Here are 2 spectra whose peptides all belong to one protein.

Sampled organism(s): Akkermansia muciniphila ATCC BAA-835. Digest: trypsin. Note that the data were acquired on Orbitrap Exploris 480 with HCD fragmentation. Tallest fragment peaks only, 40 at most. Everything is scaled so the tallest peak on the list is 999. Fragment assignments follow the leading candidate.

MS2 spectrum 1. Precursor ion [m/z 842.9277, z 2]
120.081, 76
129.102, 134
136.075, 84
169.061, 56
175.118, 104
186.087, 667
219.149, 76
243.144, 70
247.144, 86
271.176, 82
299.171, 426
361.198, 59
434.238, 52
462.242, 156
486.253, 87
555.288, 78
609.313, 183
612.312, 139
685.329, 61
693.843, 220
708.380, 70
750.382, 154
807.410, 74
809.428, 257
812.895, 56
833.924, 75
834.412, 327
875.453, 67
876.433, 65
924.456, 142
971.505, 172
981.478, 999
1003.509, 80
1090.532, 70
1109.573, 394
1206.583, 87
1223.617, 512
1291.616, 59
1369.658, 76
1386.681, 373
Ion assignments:
m/z 175.118: y1 +R
m/z 361.198: y2 +W
m/z 609.313: y4 +FT
m/z 708.380: y5 +V
m/z 809.428: y6 +T
m/z 924.456: y7 +D
m/z 981.478: y8 +G
m/z 1109.573: y9 +K
m/z 555.288: y9++
m/z 1386.681: y11 +YN
m/z 693.843: y11++
m/z 750.382: y12++ +I
m/z 807.410: y13++ +N
m/z 186.087: b2 +AN
m/z 299.171: b3 +I
m/z 1223.617: b11
m/z 612.312: b11++
m/z 1369.658: y11-NH3
m/z 685.329: y11-NH3++
m/z 169.061: b2-NH3
m/z 1206.583: b11-NH3
m/z 271.176: a3
m/z 833.924: precursor-H2O++
m/z 834.412: precursor-NH3++
m/z 219.149: VF-CO internal
m/z 243.144: NK internal
m/z 247.144: VF internal
m/z 120.081: immonium F
m/z 136.075: immonium Y
Ranked matches:
1. ANIYNKGDTVFTWR (near certain)

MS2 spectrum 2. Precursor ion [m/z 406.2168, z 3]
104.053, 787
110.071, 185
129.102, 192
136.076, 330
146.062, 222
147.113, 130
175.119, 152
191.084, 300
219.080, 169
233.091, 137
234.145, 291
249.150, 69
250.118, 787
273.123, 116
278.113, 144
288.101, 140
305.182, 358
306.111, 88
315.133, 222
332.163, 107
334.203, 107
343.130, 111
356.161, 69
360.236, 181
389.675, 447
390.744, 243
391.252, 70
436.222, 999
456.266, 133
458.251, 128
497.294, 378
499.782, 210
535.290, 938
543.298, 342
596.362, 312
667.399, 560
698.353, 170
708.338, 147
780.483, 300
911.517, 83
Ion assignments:
m/z 175.119: y1 +R
m/z 360.236: y3 +GK
m/z 497.294: y4 +H
m/z 249.150: y4++
m/z 596.362: y5 +V
m/z 667.399: y6 +A
m/z 334.203: y6++
m/z 780.483: y7 +L
m/z 390.744: y7++
m/z 911.517: y8 +M
m/z 456.266: y8++
m/z 499.782: y9++ +S
m/z 543.298: y10++ +S
m/z 219.080: b2 +MS
m/z 306.111: b3 +S
m/z 288.101: b3-H2O
m/z 191.084: a2
m/z 278.113: a3
m/z 332.163: SML internal
m/z 104.053: immonium M
m/z 110.071: immonium H
Ranked matches:
1. MSSMLAVHGKR (near certain)
Likely interfering peptide: NYVMASK (2+), giving y1 147.113, y2 234.145, y3 305.182, y4 436.222, y5 535.290, y6 698.353

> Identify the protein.
beta-N-acetylhexosaminidase (Amuc_2019, B2UP58).

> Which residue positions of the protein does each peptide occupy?
MSSMLAVHGKR (327-337), ANIYNKGDTVFTWR (349-362).

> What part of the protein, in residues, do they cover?
Residue count: 25 covered of 504 total (5%).